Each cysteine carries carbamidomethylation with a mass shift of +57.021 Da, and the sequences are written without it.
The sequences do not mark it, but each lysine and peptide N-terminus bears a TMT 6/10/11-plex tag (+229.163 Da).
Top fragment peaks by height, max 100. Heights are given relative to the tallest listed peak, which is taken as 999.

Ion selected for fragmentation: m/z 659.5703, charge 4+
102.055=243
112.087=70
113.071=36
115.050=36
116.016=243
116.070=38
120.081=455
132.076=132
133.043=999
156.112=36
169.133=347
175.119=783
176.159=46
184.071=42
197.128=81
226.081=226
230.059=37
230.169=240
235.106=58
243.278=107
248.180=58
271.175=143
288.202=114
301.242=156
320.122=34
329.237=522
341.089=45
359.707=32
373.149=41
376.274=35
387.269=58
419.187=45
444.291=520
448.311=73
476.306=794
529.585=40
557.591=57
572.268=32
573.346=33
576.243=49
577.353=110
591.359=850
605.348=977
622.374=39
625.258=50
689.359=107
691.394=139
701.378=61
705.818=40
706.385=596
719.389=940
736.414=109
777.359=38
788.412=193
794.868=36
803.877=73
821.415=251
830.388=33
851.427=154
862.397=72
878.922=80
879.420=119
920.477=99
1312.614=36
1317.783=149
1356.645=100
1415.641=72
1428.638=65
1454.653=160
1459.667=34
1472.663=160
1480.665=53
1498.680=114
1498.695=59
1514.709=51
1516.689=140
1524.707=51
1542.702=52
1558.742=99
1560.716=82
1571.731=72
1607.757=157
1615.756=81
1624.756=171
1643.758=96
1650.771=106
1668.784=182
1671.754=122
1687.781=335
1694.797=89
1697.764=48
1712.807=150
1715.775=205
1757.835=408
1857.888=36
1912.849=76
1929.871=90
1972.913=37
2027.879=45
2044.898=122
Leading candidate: VFENCPVTGITTEVDDFGVLR with a calcium ion in place of two protons (+37.947 Da) (unlocalised)
Reliability: probable, 90%
Protein: Sarcosine dehydrogenase, mitochondrial (NEMVEDRAFT_v1g174872, A7SVT6)
Peak assignments: 175.119 [y1]; 288.202 [y2]; 387.269 [y3]; 444.291 [y4]; 591.359 [y5]; 706.385 [y6]; 821.415 [y7]; 920.477 [y8]; 1459.667 [y13]; 1560.716 [y14]; 830.388 [y15(2+)]; 878.922 [y16(2+)]; 329.237 [b1]; 476.306 [b2]; 605.348 [b3]; 719.389 [b4]; 879.420 [b5]; 1715.775 [b13]; 1929.871 [b15]; 2044.898 [b16]; 271.175 [y2-NH3]; 689.359 [y6-NH3]; 1542.702 [y14-H2O]; 701.378 [b4-H2O]; 862.397 [b5-NH3]; 1697.764 [b13-H2O]; 1912.849 [b15-NH3]; 2027.879 [b16-NH3]; 301.242 [a1]; 448.311 [a2]; 577.353 [a3]; 691.394 [a4]; 851.427 [a5]; 1687.781 [a13]; 169.133 [PV-CO internal]; 197.128 [PV internal]; 320.122 [DFG internal]; 102.055 [Imm-E]; 112.087 [Imm-R-NH3]; 120.081 [Imm-F]; 133.043 [Imm-C(cam)]; 230.169 [intact tag]

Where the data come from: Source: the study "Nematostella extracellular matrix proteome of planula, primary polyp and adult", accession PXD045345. The origin of the sample is Nematostella vectensis. Experimental condition: material: decellularized mesoglea (extracellular matrix). Peptides were produced with trypsin as the protease. The mass spectrometer was Q Exactive.